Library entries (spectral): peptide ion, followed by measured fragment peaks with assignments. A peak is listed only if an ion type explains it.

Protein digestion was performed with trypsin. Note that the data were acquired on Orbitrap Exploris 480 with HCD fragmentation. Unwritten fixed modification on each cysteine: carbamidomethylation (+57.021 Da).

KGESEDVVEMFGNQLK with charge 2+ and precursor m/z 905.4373
129.1021 <100> [y1-18] 147.1125 <65> [y1] 186.1233 <47> [b2] 260.1965 <38> [y2] 315.1655 <27> [b3]
559.3197 <42> [y5] 646.2662 <53> [b6] 706.3888 <35> [y6] 745.3359 <50> [b7] 837.4263 <37> [y7]
844.4067 <53> [b8] 966.4708 <64> [y8] 973.4465 <47> [b9] 1065.5385 <62> [y9] 1104.4861 <43> [b10]
1164.6083 <35> [y10] 1251.5563 <31> [b11]
Est. probability: 0.99

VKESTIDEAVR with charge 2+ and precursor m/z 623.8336
175.1187 <6> [y1] 211.1443 <3> [b2-17] 228.1701 <22> [b2] 339.1999 <3> [b3-18] 345.2238 <4> [y3]
357.2127 <13> [b3] 474.2704 <9> [y4] 565.2941 <3> [y10-18^2] 565.7921 <4> [y10-17^2] 574.2998 <44> [y10^2]
589.2931 <11> [y5] 614.8271 <8> [parent-18^2] 702.3775 <10> [y6] 773.4012 <2> [b7] 803.4242 <14> [y7]
890.4565 <44> [y8] 1001.4871 <10> [y9-18] 1019.4984 <100> [y9] 1147.5947 <3> [y10]
Est. probability: 0.99